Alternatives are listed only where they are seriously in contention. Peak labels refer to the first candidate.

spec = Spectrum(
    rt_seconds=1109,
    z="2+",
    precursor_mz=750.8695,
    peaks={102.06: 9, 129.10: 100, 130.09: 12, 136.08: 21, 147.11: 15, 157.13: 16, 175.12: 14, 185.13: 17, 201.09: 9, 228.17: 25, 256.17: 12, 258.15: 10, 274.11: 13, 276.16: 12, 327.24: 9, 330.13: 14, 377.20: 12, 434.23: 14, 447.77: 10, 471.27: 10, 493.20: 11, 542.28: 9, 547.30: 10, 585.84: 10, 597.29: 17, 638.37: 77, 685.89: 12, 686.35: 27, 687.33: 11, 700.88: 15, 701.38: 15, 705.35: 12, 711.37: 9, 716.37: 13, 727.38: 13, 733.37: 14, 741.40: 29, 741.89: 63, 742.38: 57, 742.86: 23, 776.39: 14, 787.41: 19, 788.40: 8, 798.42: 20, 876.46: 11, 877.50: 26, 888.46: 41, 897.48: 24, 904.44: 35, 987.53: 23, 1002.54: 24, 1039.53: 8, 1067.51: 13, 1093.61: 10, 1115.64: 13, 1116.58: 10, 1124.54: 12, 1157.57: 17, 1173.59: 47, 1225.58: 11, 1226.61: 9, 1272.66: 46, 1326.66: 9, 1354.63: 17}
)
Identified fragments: 129.10 y(1)-H2O; 904.44 b(8); 136.08 Imm-Y; 1354.63 b(12); 597.29 y(5); 147.11 y(1); 776.39 b(7); 434.23 y(4); 1067.51 b(9); 1124.54 b(10); 276.16 y(2); 130.09 y(1)-NH3; 377.20 y(3); 705.35 b(6); 687.33 b(6)-H2O; 1225.58 b(11); 258.15 y(2)-H2O; 542.28 b(5); 102.06 Imm-E
Candidate sequences: {"RGAAWYAQYGTEK": "99%"}
Modifications: none; Calculated mass: 1499.7157 Da; Error: +5.8 ppm; Intensity explained: 28%; Organism: Acididesulfobacillus acetoxydans; Residues whose order the peaks leave open: R1-W5
Probable second peptide in the scan: VKVGEVTAALNGEGR (2+, m/z 750.41): 175.12 y(1); 228.17 b(2); 327.24 b(3); 716.37 y(7); 787.41 y(8); 888.46 y(9); 987.53 y(10); 1173.59 y(12); 1272.66 y(13)

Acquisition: Species: Acididesulfobacillus acetoxydans. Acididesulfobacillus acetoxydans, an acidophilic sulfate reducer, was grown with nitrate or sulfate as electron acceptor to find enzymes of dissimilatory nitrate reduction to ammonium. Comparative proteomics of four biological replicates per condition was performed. The sample: strain: DSM 29876; material: cells; medium: anoxic basal medium with glycerol and yeast extract; time: mid-exponential phase; treatment: nitrate as electron acceptor (20 mM nitrate). Protein cleavage by trypsin. Note that the data were acquired on Orbitrap Exploris 480 with HCD fragmentation.